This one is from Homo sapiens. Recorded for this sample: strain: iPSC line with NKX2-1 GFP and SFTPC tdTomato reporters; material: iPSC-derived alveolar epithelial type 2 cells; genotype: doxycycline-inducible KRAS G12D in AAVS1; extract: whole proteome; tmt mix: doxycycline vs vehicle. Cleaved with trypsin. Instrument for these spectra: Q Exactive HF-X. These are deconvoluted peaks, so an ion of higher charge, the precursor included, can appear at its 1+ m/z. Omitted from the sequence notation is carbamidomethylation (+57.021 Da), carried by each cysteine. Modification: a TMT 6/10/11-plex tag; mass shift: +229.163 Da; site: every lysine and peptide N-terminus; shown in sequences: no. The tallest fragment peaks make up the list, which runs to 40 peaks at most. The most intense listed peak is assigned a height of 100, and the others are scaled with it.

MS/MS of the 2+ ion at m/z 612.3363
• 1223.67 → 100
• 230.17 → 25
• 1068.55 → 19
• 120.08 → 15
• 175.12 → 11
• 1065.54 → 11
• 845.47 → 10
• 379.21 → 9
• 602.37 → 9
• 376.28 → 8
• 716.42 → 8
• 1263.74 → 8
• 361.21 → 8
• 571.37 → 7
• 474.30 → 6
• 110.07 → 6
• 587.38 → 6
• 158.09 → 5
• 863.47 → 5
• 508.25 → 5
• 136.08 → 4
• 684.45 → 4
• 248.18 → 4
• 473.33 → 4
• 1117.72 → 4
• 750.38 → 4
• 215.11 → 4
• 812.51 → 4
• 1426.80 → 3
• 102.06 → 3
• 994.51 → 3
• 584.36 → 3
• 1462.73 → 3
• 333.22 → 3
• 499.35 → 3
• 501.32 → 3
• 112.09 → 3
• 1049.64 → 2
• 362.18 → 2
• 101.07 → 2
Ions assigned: [(175.12, "y1 +R"), (379.21, "y3 +FG"), (508.25, "y4 +E"), (750.38, "y6 +LE"), (863.47, "y7 +I"), (361.21, "b1 +M"), (474.30, "b2 +I"), (587.38, "b3 +L"), (716.42, "b4 +E"), (845.47, "b5 +E"), (158.09, "y1-NH3"), (215.11, "y2-NH3"), (362.18, "y3-NH3"), (333.22, "a1"), (1223.67, "prec"), (102.06, "imm(E)"), (112.09, "imm(R-NH3)"), (120.08, "imm(F)"), (230.17, "cleaved tag")]
Interpretation: MILEEFGR [99%]
Modifications: only the fixed ones
Elemental formula: C52[13C]4H91N12[15N]O15S
Calculated monoisotopic mass: 1222.6583 Da
Precursor error: -0.2 ppm
Observed mass: 1222.658 Da
Residues the ladder does not order: F6-G7